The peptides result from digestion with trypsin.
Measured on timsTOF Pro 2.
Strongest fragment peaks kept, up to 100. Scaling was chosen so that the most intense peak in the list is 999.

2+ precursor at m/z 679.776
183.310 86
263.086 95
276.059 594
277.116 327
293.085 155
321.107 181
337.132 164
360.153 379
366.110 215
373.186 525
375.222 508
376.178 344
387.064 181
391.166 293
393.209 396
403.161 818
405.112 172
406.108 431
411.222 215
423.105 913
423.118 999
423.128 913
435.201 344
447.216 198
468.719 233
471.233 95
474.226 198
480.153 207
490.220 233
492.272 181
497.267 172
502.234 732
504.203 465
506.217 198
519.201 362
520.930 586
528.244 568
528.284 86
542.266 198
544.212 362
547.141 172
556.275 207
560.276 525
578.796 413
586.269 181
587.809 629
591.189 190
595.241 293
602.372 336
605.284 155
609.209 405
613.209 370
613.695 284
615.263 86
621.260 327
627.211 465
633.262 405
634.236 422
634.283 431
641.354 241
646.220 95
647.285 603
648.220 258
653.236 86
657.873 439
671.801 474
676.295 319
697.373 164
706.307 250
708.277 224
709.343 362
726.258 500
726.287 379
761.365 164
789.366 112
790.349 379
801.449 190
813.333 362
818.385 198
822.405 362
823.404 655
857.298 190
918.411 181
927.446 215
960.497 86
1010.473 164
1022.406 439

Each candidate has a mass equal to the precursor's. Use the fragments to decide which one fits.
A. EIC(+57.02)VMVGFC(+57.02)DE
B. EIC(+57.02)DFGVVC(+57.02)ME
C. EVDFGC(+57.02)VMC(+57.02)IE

A, which is EIC(+57.02)VMVGFC(+57.02)DE. Number of matched b and y ions: 8 for A, 1 for B and 1 for C.

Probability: 98%
Ions assigned: y3 423.118, b3 403.161, b4 502.234, y5 627.211, y5-18 609.209, b5 633.262, y6 726.287, y6-18 708.277, b8-18 918.411, y3-18 405.112, a7 761.365, a5 605.284, b7 789.366, y2 263.086, b5-18 615.263